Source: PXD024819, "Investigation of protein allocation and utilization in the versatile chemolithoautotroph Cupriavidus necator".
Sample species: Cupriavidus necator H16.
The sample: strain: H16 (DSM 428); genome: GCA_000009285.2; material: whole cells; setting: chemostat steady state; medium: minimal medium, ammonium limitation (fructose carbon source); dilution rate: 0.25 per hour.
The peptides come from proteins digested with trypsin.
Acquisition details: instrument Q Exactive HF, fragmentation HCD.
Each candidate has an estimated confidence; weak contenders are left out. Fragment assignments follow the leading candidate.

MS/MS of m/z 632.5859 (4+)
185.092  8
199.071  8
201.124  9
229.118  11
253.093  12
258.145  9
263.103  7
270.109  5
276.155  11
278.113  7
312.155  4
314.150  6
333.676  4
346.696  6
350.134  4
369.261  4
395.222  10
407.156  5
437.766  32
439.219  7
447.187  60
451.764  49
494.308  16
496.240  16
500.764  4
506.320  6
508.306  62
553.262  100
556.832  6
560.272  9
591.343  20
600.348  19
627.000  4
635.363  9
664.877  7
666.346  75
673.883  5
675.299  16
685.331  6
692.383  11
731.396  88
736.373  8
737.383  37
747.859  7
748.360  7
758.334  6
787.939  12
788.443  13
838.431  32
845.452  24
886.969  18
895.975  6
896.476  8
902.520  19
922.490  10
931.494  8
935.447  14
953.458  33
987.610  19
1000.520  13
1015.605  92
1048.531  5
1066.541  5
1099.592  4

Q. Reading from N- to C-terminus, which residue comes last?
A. Lysine [K].

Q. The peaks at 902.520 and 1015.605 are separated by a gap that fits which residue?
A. Subtraction gives 113.085, which matches the residue mass of leucine or isoleucine (L/I) (113.084).

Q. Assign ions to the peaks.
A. 276.16 y2 +EK; 439.22 y3 +Y; 496.24 y4 +G; 553.26 y5 +G; 666.35 y6 +L; 333.68 y6++; 737.38 y7 +A; 838.43 y8 +T; 953.46 y9 +D; 1066.54 y10 +L; 369.26 b3 +LVR; 506.32 b4 +H; 635.36 b5 +E; 692.38 b6 +G; 346.70 b6++; 395.22 b7++ +P; 902.52 b8 +L; 451.76 b8++; 1015.61 b9 +L; 508.31 b9++; 556.83 b10++ +P; 600.35 b11++ +S; 673.88 b12++ +F; 731.40 b13++ +D; 787.94 b14++ +L; 845.45 b15++ +D; 895.98 b16++ +T; 931.49 b17++ +A; 258.15 y2-H2O; 935.45 y9-H2O; 1048.53 y10-H2O; 747.86 y14-H2O++; 591.34 b11-H2O++; 664.88 b12-H2O++; 886.97 b16-H2O++; 922.49 b17-H2O++; 987.61 a9; 185.09 PS internal; 201.12 DL-CO internal; 229.12 DL internal; 263.10 FD internal; 278.11 GGY internal; 350.13 SFD internal; 407.16 GGYE internal; 447.19 PSFD internal; 560.27 PSFDL internal; 675.30 PSFDLD internal; 748.36 y14-H2O++ isotope; 788.44 b14++ isotope; 896.48 b16++ isotope

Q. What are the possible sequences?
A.
1) LVRHEGPLLPSFDLDTALGGYEK (confidence 99%)

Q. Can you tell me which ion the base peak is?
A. Peak m/z 553.262 -> y5: the last 5 residues (GGYEK), charge 1+.

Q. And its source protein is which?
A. NAD-reducing hydrogenase HoxS subunit alpha (hoxF, P22317), residues 570 to 592.